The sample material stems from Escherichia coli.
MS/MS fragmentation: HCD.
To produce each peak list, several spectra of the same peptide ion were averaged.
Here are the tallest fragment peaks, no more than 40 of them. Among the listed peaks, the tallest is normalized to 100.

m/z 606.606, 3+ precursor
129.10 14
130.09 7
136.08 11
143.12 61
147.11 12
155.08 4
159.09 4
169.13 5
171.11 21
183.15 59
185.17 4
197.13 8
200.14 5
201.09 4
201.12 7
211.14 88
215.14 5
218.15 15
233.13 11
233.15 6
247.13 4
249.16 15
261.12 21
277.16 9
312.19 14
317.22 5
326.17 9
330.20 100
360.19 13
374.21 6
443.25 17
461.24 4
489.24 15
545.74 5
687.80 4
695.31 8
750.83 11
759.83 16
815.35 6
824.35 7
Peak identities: y1 = 147.11 | y2 = 218.15 | y3 = 317.22 | y11^2 = 759.83 | y12^2 = 824.35 | b2 = 171.11 | y1-H2O = 129.10 | y1-NH3 = 130.09 | y2-H2O = 200.14 | y2-NH3 = 201.12 | y11-H2O^2 = 750.83 | y12-H2O^2 = 815.35 | a2 = 143.12
ID: AVEALDHC[Glutathione]VEEVAK (probable)
Modified residues: glutathionylation on C8 | Formula: C74H120N20O29S2 | Monoisotopic mass: 1816.7971 Da | Matched intensity: 29% | Backbone bonds with an ion: 5 of 13 | Source protein: 2,3-bisphosphoglycerate-independent phosphoglycerate mutase (gpmI, P37689) | Location: 417-430 | Protein's organism: Escherichia coli | Order not shown by the fragments: A1-V2, A4-E11